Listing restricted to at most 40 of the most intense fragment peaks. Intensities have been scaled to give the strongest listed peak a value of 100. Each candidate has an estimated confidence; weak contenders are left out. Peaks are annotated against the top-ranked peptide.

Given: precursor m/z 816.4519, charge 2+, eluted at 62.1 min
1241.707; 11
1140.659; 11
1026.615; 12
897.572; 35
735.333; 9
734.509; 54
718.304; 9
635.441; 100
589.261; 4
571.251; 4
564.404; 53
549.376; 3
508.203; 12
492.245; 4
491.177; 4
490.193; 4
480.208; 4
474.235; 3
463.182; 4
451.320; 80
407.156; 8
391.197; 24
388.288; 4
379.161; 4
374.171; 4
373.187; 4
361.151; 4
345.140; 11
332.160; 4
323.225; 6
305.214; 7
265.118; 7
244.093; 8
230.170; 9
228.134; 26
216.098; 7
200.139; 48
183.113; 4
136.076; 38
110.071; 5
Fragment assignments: 451.32 y1 +K(tmtpro) | 564.40 y2 +I | 635.44 y3 +A | 734.51 y4 +V | 897.57 y5 +Y | 1026.62 y6 +E | 1140.66 y7 +N | 1241.71 y8 +T | 228.13 b2 +NL | 391.20 b3 +Y | 492.25 b4 +T | 735.33 b6 +NE | 373.19 b3-H2O | 374.17 b3-NH3 | 474.24 b4-H2O | 589.26 b5-NH3 | 718.30 b6-NH3 | 200.14 a2 | 216.10 int(TN) | 244.09 int(NE) | 265.12 int(YT) | 345.14 int(TNE) | 361.15 int(YTN-H2O) | 379.16 int(YTN) | 407.16 int(NEY) | 508.20 int(YTNE) | 136.08 immonium Y | 305.21 intact tag
Suggested sequence: NLYTNEYVAIK(tmtpro) (almost certain, 99%)
Mods: a TMTpro tag on K11
Chemical formula: C69[13C]7H119N15[15N]2O22
Precursor mass error: +0.1 ppm
Share of listed intensity explained: 92%
Residues whose order the peaks leave open: N1-L2

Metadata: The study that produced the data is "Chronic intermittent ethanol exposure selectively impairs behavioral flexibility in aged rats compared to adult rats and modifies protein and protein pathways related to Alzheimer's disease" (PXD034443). This one is from Rattus norvegicus. Digested with trypsin. Data acquired on Q Exactive HF.